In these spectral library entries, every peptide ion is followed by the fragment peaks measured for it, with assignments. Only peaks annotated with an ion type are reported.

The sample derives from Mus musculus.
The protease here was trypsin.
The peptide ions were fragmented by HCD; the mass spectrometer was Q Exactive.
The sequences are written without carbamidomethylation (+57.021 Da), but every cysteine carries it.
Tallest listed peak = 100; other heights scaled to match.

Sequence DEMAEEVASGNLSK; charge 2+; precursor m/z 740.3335
104.05 16 imm M
129.10 14 y(1)-H2O
147.11 13 y(1)
201.12 10 int(LS)
217.08 42 a(2)
234.14 11 y(2)
245.08 100 b(2)
330.13 9 int(AEE)
376.12 31 b(3)
447.16 12 b(4)
605.32 33 y(6)
676.36 52 y(7)
775.43 41 y(8)
904.47 26 y(9)
1033.52 33 y(10)
1104.54 28 y(11)
Conf.: 0.99

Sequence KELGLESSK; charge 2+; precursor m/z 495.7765
102.06 6 imm E
129.10 100 y(1)-H2O
130.09 19 y(1)-NH3
147.11 28 y(1)
216.13 4 y(2)-H2O
234.14 13 y(2)
240.13 14 b(2)-H2O
241.12 3 b(2)-NH3
258.14 5 b(2)
300.16 4 int(ELG)
321.18 15 y(3)
450.22 6 y(4)
487.26 11 precursor-NH3 2+
620.33 21 y(6)
733.41 36 y(7)
844.43 6 b(8)
862.45 27 y(8)
Conf.: 0.99

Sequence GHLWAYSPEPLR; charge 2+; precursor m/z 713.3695
102.06 2 imm E
110.07 12 imm H
136.08 30 imm Y
158.09 2 y(1)-NH3
159.09 4 imm W
167.09 19 a(2)
175.12 15 y(1)
195.09 100 b(2)
290.16 9 b(3)-H2O
308.17 50 b(3)
368.23 10 y(3)-NH3
385.25 15 y(3)
466.26 2 a(4)
494.25 2 b(4)
565.29 9 b(5)
594.32 2 y(5)-NH3
611.35 9 y(5)
698.38 17 y(6)
728.34 4 b(6)
861.44 23 y(7)
932.48 45 y(8)
1118.56 62 y(9)
1231.64 35 y(10)
Conf.: 0.99

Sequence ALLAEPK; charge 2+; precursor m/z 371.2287
102.06 7 imm E
129.10 63 y(1)-H2O
130.09 24 y(1)-NH3
147.11 39 y(1)
157.13 95 a(2)
185.13 37 b(2)
226.15 13 y(2)-H2O
244.17 100 y(2)
335.71 11 y(6) 2+
355.20 20 y(3)-H2O
373.21 4 y(3)
444.25 19 y(4)
557.33 49 y(5)
670.41 6 y(6)
Conf.: 0.99

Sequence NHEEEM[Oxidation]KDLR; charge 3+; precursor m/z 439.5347
102.06 14 imm E
110.07 32 imm H
158.09 5 y(1)-NH3
175.12 24 y(1)
224.11 4 a(2)
235.08 25 b(2)-NH3
252.11 27 b(2)
257.65 5 y(4)-NH3 2+
266.17 5 y(4) 2+
267.11 5 int(HE)
271.18 4 y(2)-NH3
288.20 100 y(2)
307.69 16 y(5)-CH4SO 2+
339.68 6 y(5) 2+
364.12 7 b(3)-NH3
381.15 8 b(3)
401.52 8 y(9) 3+
403.23 43 y(3)
418.20 11 precursor-CH4SO 3+
493.17 6 b(4)-NH3
510.20 9 b(4)
531.32 14 y(4)
614.36 7 y(5)-CH4SO
622.21 6 b(5)-NH3
639.23 8 b(5)
Conf.: 0.99

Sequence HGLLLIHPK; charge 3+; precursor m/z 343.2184
110.07 100 imm H
129.10 33 y(1)-H2O
130.09 14 y(1)-NH3
143.12 11 int(GL-CO)
147.11 27 y(1)
167.09 6 a(2)
171.11 3 int(GL)
195.09 50 b(2)
199.18 9 int(LL-CO)
223.15 5 int(IH-CO)
226.15 14 y(2)-H2O
227.17 4 int(LL)
235.12 22 int(HP)
244.17 60 y(2)
251.15 25 int(IH)
280.18 4 a(3)
290.16 40 b(3)-H2O
308.17 68 b(3)
363.21 7 y(3)-H2O
364.23 14 int(LIH)
381.22 12 y(3)
393.26 13 a(4)
421.25 44 b(4)
494.31 9 y(4)
506.34 7 a(5)
534.34 18 b(5)
607.39 6 y(5)
647.42 5 b(6)
Conf.: 0.99